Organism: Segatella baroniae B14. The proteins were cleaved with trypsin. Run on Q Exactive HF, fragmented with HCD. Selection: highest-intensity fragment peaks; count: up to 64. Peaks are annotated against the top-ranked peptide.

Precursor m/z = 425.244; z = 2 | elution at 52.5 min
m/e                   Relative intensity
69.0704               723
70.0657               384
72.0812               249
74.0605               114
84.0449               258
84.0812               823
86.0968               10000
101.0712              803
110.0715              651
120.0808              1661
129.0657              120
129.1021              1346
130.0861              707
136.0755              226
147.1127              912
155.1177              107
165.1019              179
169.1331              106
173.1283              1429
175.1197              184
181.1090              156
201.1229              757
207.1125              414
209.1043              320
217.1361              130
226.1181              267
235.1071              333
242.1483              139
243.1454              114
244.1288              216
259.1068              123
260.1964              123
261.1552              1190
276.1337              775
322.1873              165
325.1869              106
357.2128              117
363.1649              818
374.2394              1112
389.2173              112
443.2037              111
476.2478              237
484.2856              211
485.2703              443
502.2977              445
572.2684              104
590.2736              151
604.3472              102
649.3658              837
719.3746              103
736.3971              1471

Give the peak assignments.
y1 +K: 147.11
y2 +N: 261.16
y3 +L: 374.24
y4 +Q: 502.30
y5 +F: 649.37
y5^2+: 325.19
y6 +S: 736.40
b2 +IS: 201.12
b4 +FQ: 476.25
y1-H2O: 129.10
y1-NH3: 130.09
y2-H2O: 243.15
y2-NH3: 244.13
y3-NH3: 357.21
y4-H2O: 484.29
y4-NH3: 485.27
y6-NH3: 719.37
a2: 173.13
internal-SF-CO: 207.11
internal-SF: 235.11
internal-QL: 242.15
internal-FQ: 276.13
internal-SFQ: 363.16
internal-FQL: 389.22
immonium Q-NH3: 84.04
immonium K-NH3: 84.08
immonium L/I: 86.10
immonium Q: 101.07
immonium F: 120.08

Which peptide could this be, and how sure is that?
ISFQLNK (confidence 99%)

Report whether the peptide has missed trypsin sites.
No missed cleavages.

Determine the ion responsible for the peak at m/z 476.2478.
That's b4 at m/z 476.2478, in other words the first 4 residues (ISFQ), charge 1+.

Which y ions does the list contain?
y1, y2, y3, y4, y5 and y6.

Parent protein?
Cytidylate kinase (cmk, D8DVM4), residues 71 to 77.